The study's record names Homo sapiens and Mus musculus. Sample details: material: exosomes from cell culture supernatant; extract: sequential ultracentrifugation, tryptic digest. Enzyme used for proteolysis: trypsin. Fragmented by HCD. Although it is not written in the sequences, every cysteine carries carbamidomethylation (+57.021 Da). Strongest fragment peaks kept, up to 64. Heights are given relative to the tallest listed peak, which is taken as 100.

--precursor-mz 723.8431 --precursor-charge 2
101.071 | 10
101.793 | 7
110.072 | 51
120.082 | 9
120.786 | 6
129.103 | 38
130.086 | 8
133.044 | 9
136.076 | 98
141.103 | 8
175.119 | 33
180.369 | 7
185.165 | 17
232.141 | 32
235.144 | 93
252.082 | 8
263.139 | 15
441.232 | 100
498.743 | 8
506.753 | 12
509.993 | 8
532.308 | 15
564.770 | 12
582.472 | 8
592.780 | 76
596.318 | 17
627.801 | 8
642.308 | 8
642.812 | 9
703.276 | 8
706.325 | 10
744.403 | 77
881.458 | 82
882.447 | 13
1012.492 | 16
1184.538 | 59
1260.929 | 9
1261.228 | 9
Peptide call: YVGN(deam)MHGNEVLGR, confident
Mods: deamidation on N4
Elemental formula: C61H95N19O20S
Monoisotopic mass: 1445.6721 Da
Precursor mass error: -0.3 ppm
Intensity explained: 76%
Bonds covered: 7 of 12
Source protein: Carboxypeptidase N catalytic chain (Cpn1, Q9JJN5)
Location: 81-93
Protein's organism: Mus musculus
Neutral mass: 1445.672 Da
Order taken from the database: G3-N4, G7-L11
Assigned peaks: Imm-H (110.07); Imm-Y (136.08); y1 (175.12); y2 (232.14); a2 (235.14); b2 (263.14); y8++ (441.23); y9++ (506.75); y11++ (592.78); y12++ (642.31); y12++ isotope (642.81); b6 (703.28); y7 (744.40); y8 (881.46); y9 (1012.49); y11 (1184.54)